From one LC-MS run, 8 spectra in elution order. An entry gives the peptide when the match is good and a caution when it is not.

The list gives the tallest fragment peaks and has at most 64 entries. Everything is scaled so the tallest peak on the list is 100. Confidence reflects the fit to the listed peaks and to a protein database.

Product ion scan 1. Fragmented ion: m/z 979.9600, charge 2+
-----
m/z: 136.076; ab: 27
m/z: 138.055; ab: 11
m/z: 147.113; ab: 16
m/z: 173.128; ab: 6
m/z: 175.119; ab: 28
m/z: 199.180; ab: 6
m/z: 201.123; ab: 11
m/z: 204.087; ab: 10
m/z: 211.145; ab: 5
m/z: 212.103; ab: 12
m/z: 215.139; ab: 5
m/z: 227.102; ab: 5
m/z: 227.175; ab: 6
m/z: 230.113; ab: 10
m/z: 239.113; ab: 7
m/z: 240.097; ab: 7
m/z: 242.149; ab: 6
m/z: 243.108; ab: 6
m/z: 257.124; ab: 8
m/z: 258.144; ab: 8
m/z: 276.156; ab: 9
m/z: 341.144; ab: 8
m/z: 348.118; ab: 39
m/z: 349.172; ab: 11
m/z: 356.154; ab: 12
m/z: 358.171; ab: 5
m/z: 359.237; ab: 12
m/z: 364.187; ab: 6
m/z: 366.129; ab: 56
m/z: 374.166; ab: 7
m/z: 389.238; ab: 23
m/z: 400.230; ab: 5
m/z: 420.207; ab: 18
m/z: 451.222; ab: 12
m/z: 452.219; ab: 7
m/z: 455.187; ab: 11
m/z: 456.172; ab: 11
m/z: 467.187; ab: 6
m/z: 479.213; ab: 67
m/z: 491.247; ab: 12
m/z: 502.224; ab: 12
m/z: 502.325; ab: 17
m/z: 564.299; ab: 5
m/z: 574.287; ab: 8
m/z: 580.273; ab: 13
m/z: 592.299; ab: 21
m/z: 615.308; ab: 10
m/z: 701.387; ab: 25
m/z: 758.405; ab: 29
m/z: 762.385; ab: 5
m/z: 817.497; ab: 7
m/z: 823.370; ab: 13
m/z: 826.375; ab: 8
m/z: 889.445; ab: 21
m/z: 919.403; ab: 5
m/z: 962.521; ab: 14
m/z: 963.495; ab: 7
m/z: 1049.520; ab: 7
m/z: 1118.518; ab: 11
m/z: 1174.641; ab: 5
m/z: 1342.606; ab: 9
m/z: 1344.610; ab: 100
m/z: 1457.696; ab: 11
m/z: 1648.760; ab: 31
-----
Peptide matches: unidentified

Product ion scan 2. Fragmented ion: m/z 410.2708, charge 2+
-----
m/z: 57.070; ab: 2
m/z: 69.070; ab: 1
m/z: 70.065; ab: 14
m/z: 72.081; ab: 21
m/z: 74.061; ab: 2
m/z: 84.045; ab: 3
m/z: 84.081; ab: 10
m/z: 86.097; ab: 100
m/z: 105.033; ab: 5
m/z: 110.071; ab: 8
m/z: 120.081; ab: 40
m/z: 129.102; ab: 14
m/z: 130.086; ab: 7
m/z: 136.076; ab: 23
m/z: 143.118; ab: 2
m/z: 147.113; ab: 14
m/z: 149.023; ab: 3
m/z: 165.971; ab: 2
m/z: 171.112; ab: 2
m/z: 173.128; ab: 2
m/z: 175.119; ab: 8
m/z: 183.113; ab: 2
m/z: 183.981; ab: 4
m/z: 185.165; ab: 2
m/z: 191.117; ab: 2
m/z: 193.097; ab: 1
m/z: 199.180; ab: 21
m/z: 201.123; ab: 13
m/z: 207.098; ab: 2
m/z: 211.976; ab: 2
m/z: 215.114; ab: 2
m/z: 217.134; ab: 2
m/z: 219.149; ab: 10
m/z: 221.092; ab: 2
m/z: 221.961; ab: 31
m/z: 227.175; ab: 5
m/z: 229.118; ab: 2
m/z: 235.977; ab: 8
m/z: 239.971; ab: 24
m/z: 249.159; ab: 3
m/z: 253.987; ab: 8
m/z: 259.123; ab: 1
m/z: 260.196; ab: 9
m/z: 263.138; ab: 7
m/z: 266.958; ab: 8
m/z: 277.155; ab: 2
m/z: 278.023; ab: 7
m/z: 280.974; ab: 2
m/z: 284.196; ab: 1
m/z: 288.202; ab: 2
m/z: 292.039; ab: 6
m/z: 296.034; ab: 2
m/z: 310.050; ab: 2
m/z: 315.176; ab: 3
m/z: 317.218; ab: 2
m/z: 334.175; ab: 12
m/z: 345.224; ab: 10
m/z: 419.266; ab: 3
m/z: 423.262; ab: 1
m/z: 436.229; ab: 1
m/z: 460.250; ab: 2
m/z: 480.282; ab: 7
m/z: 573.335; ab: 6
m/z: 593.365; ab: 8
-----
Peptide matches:
1. LLIGYLK	0.80
Explained peaks:
84.081,immonium K-17
86.097,immonium L/I
129.102,y1-18
130.086,y1-17
136.076,immonium Y
147.113,y1
199.180,a2
227.175,b2
260.196,y2
284.196,int. LIG
334.175,int. IGY
423.262,y3
480.282,y4
593.365,y5

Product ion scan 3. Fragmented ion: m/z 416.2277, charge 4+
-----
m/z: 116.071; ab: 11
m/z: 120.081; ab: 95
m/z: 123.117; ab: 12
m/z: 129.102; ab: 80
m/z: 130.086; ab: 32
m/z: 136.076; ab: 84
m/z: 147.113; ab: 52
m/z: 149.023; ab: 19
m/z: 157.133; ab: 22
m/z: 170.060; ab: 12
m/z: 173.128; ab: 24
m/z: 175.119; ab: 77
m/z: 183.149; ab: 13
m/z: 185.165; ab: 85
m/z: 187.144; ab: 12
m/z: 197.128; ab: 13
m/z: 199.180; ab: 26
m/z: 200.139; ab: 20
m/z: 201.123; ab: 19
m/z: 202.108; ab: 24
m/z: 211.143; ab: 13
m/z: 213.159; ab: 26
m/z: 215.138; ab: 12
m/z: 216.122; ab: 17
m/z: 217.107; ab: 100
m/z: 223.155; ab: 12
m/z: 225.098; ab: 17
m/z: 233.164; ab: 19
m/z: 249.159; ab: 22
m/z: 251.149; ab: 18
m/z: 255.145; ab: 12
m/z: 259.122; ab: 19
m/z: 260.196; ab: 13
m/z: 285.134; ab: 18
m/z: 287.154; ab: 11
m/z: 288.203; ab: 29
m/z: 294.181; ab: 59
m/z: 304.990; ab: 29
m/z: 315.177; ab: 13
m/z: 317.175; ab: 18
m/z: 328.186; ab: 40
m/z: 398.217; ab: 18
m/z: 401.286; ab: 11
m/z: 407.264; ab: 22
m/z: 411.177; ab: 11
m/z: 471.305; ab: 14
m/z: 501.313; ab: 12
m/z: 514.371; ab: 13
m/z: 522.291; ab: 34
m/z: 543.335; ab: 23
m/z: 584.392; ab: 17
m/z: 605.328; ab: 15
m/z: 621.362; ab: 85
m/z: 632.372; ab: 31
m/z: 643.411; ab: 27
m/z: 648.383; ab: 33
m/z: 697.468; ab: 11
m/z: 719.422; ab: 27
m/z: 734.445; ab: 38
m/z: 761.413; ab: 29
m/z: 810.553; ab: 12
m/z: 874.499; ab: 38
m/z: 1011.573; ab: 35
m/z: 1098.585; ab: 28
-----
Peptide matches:
1. KAAEETIRM[+15.9949]ENILK	0.40
2. TLKVHEYSAMELLK	0.10
Explained peaks, taking the likeliest candidate:
129.102,y1-18
130.086,y1-17
147.113,y1
187.144,y3(2+)
200.139,b2
260.196,y2

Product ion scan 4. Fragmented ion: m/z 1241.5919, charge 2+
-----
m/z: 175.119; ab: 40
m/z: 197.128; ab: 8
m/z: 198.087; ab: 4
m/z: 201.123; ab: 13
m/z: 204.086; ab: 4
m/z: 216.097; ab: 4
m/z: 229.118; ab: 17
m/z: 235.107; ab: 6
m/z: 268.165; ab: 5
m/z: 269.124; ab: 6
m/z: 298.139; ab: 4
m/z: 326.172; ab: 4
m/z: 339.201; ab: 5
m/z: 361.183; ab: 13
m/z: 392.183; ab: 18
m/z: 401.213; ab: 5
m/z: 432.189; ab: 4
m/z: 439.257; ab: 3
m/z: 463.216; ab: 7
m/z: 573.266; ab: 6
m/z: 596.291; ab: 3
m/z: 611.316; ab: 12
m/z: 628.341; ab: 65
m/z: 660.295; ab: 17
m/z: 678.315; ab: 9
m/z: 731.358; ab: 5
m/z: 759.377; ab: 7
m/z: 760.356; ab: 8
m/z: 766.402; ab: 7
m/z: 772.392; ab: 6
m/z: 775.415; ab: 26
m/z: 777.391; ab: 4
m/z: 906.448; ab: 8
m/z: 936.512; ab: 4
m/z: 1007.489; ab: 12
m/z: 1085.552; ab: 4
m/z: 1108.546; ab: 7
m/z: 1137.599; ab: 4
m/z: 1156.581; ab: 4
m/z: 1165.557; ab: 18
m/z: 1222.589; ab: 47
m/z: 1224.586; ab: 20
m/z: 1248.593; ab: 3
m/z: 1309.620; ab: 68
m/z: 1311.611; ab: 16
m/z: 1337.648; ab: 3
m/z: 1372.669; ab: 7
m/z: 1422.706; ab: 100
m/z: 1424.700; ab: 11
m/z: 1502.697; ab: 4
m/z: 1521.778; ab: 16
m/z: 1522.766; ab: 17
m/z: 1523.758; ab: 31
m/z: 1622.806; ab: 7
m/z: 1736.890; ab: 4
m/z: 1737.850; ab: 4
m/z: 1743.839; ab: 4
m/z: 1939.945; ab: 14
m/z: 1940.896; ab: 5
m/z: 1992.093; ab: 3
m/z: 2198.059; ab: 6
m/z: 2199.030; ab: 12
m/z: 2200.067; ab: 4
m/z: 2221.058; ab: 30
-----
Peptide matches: none found

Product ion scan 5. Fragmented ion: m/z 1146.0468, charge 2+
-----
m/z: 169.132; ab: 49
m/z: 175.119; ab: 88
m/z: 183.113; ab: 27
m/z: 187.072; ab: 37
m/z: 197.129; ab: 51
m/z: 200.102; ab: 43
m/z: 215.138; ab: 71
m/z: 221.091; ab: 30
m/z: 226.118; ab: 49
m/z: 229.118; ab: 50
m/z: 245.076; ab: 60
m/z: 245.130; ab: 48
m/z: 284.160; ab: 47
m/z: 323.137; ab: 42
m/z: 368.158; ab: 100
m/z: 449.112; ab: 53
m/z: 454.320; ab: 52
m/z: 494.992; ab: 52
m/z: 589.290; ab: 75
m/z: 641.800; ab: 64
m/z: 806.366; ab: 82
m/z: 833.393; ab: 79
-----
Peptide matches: unknown

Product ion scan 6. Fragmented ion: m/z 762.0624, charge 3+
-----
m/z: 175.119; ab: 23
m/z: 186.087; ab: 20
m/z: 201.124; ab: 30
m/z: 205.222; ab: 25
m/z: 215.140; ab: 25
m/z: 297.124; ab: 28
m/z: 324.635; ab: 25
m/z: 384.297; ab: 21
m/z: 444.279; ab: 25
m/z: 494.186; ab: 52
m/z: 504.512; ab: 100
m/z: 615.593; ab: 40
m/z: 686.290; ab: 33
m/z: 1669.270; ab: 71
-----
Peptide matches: unidentified

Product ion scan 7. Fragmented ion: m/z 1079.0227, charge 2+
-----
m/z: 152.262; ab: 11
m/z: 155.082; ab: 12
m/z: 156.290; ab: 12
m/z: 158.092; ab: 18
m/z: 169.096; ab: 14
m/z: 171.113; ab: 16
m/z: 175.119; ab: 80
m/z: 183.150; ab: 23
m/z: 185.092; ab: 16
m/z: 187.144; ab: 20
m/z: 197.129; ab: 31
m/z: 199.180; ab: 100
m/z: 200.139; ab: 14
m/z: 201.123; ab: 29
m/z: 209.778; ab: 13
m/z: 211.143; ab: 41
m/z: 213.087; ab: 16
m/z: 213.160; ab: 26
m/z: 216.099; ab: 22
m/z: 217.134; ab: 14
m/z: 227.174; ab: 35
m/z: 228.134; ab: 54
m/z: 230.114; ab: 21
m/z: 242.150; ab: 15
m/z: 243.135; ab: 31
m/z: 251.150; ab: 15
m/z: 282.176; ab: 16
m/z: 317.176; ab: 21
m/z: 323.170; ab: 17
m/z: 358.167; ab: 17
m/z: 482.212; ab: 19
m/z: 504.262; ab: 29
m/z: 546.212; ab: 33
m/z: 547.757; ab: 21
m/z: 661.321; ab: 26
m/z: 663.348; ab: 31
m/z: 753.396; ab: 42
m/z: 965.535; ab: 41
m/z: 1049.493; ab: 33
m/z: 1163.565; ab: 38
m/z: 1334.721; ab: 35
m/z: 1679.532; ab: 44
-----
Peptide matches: no reliable match

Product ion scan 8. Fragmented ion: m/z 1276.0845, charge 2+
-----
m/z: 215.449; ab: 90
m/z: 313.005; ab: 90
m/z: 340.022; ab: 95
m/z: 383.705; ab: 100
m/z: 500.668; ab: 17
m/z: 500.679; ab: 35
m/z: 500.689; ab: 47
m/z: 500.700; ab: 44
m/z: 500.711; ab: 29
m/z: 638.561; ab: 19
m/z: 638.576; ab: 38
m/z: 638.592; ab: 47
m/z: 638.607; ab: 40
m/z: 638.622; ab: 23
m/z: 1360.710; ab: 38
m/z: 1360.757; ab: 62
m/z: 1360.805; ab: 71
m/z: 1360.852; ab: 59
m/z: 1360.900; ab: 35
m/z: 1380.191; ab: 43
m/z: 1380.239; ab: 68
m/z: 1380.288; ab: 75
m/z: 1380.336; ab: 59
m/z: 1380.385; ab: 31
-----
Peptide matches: unassigned

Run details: Sample source (organism): Schistosoma mansoni. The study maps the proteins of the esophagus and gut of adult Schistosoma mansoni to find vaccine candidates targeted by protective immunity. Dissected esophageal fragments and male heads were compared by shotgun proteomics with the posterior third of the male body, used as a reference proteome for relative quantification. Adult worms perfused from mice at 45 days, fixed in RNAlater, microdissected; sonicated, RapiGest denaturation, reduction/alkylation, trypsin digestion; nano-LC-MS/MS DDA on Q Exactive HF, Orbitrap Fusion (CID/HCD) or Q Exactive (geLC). Conditions of this sample: material: male head; time: adult, 45 days after mouse infection; sex: male. The digest was prepared with trypsin.